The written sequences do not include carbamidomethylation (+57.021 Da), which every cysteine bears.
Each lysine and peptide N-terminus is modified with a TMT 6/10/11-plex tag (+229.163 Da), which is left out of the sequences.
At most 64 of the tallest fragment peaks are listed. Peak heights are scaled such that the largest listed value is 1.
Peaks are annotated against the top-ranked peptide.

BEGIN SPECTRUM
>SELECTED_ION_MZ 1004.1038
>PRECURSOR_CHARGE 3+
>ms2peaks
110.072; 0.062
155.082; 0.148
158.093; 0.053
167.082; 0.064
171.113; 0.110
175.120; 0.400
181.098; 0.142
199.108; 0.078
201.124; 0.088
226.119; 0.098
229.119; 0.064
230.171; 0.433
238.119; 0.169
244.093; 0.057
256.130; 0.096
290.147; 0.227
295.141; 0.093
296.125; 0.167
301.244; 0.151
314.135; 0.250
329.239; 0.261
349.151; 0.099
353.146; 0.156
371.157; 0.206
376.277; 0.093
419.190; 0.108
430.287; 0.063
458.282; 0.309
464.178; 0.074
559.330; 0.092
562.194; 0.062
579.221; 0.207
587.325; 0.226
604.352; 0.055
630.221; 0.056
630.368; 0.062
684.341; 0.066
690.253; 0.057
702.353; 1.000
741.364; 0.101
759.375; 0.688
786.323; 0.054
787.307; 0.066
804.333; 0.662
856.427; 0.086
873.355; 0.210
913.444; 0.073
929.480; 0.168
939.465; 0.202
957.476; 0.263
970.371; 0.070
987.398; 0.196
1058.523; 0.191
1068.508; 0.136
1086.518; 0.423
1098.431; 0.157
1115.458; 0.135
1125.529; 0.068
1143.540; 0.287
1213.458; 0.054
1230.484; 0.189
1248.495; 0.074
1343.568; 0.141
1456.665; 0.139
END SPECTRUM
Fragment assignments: 175.120 = y1 +R; 290.147 = y2 +D; 419.190 = y3 +E; 579.221 = y4 +C; 804.333 = y6 +PQ; 329.239 = b1 +V; 458.282 = b2 +E; 587.325 = b3 +E; 702.353 = b4 +D; 759.375 = b5 +G; 856.427 = b6 +P; 957.476 = b7 +T; 1086.518 = b8 +E; 1143.540 = b9 +G; 1456.665 = b12 +PTD; 158.093 = y1-NH3; 562.194 = y4-NH3; 690.253 = y5-NH3; 786.323 = y6-H2O; 787.307 = y6-NH3; 873.355 = y7-H3PO4; 987.398 = y8-H3PO4; 1115.458 = y9-H3PO4; 1230.484 = y10-H3PO4; 1343.568 = y11-H3PO4; 684.341 = b4-H2O; 741.364 = b5-H2O; 939.465 = b7-H2O; 1068.508 = b8-H2O; 1125.529 = b9-H2O; 301.244 = a1; 430.287 = a2; 559.330 = a3; 929.480 = a7; 1058.523 = a8; 155.082 = GP internal; 171.113 = PT-CO internal; 181.098 = PT-H2O internal; 199.108 = PT internal; 201.124 = DI-CO internal; 226.119 = PQ internal; 229.119 = DI internal; 238.119 = GPT-H2O internal; 244.093 = DQ internal; 256.130 = GPT internal; 296.125 = PTD-H2O internal; 314.135 = PTD internal; 371.157 = DGPT internal; 630.221 = PQCED internal; 230.171 = cleaved tag
Peptide call: VEEDGPTEGPTDILDQNS(+79.97)PQCEDR (confidence 0.99)
Error: +4.9 ppm; Matched intensity: 89%; Backbone bonds with an ion: 15 of 23; Observed mass: 3009.290 Da; Stretches of unproven order: P10-D12, I13-S18, P19-Q20

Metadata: The sample was prepared from Mus musculus. The study examines signaling changes underlying beta-cell dysfunction in obese diabetic db/db mice and their recovery toward a normal phenotype when moved from a hyperglycemic to a euglycemic environment. Pancreatic islets from db/db and wild-type mice were profiled by TMT-based quantitative phosphoproteomics and sialylated N-glycopeptide proteomics. Sample conditions: strain: C57BL/6J; material: pancreatic islets.